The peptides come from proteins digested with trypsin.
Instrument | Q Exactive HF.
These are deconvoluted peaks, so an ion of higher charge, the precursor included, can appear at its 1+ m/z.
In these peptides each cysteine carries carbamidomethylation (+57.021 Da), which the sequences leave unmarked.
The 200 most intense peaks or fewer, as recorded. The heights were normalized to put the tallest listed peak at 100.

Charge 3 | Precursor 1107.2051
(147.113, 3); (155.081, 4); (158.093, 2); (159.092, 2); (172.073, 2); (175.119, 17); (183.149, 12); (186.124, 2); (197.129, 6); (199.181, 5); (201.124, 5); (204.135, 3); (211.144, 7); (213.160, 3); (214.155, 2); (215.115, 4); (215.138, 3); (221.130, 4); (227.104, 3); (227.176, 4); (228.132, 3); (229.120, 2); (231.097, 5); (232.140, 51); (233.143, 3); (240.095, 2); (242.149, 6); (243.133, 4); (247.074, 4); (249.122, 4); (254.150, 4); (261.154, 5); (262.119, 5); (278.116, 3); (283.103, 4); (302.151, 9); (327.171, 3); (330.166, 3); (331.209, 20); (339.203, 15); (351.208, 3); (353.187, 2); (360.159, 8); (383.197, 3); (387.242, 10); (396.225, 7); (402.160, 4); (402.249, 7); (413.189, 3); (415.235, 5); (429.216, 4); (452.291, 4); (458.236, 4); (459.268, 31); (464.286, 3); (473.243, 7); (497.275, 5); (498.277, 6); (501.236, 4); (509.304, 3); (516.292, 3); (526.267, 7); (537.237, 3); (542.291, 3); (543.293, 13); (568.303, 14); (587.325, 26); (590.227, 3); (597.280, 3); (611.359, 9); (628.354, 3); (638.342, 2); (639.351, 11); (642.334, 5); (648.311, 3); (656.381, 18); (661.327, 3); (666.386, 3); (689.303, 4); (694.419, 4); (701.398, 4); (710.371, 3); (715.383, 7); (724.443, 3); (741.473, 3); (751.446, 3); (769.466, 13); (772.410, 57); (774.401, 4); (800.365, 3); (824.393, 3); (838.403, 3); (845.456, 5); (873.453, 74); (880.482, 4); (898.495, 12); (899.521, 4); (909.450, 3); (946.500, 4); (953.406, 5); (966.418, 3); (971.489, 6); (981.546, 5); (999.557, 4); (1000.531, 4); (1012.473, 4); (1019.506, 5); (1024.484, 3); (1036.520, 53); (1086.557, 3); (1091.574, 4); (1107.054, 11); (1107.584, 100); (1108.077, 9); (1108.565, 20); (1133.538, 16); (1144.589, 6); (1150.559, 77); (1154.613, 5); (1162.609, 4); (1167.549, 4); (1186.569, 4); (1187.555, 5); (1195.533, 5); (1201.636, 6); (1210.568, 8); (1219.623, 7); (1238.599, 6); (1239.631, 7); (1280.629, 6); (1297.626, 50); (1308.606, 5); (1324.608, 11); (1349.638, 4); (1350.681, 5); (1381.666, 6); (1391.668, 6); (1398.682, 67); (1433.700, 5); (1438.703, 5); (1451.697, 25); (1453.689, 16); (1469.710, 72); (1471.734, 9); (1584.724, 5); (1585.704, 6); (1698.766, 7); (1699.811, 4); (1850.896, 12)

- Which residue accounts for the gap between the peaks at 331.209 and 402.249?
  With a residue mass of 71.037, alanine (A) matches the gap of 71.040.

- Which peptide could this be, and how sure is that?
  FGPLQILETYGMTEGNVATFNYTGQQGAVGR 0.99

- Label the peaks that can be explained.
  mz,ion
1150.559,y11
873.453,y9
1469.710,y14
1398.682,y13
772.410,y8
1036.520,y10
232.140,y2
1297.626,y12
459.268,y5
587.325,y6
331.209,y3
656.381,b6
175.119,y1
1133.538,y11-NH3
339.203,internal PLQ
543.293,b5
769.466,b7
898.495,b8
183.149,internal PL-CO
1850.896,b17
639.351,b6-NH3
387.242,a4
302.151,b3
526.267,b5-NH3
1219.623,b11
715.383,y7
211.144,internal PL
396.225,internal GPLQ
402.249,y4
242.149,internal LQ
1381.666,y13-NH3
1144.589,b10-H2O
1201.636,b11-H2O
262.119,internal FN
415.235,b4
1350.681,b12
231.097,internal ET
1433.700,b13-H2O
199.181,internal IL-CO
1019.506,y10-NH3
981.546,b9-H2O
155.081,internal GP
999.557,b9
215.115,y2-NH3
402.160,internal TEGN
880.482,b8-H2O
1162.609,b10
227.176,internal IL
249.122,internal TF
221.130,internal TF-CO
243.133,internal LE
278.116,internal NY
751.446,b7-H2O
233.143,y2 iso1
228.132,internal GAV
215.138,internal LE-CO
158.093,y1-NH3
172.073,internal GN
214.155,internal LQ-CO